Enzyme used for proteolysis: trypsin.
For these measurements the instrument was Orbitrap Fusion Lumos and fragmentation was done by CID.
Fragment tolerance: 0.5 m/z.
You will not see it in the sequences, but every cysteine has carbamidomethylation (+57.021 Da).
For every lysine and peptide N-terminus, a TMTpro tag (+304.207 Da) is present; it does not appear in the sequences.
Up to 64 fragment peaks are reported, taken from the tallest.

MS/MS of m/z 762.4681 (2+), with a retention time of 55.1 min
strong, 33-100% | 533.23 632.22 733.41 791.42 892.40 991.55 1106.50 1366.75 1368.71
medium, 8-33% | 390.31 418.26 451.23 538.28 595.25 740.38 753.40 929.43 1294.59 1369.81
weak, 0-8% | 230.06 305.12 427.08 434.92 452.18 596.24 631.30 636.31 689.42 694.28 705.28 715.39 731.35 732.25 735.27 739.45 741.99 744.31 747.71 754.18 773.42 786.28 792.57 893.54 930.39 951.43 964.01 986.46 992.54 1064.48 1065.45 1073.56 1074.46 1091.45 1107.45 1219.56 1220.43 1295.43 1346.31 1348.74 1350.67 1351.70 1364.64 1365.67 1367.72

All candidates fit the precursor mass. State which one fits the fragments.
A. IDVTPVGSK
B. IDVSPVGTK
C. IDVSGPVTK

Option A. b and y ions that find a matching peak: 15 for A, 8 for B and 8 for C.

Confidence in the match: firm
Annotation:
| m/z | ion |
|---|---|
| 390.31 | a1 |
| 418.26 | b1 |
| 451.23 | y1 |
| 452.18 | y1 M+1 |
| 533.23 | b2 |
| 538.28 | y2 |
| 595.25 | y3 |
| 596.24 | y3 M+1 |
| 632.22 | b3 |
| 694.28 | y4 |
| 715.39 | b4-18 |
| 733.41 | b4 |
| 753.40 | p-18^2 |
| 773.42 | y5-18 |
| 791.42 | y5 |
| 792.57 | y5 M+1 |
| 892.40 | y6 |
| 893.54 | y6 M+1 |
| 929.43 | b6 |
| 930.39 | b6 M+1 |
| 986.46 | b7 |
| 991.55 | y7 |
| 992.54 | y7 M+1 |
| 1073.56 | b8 |
| 1074.46 | b8 M+1 |
| 1106.50 | y8 |
| 1107.45 | y8 M+1 |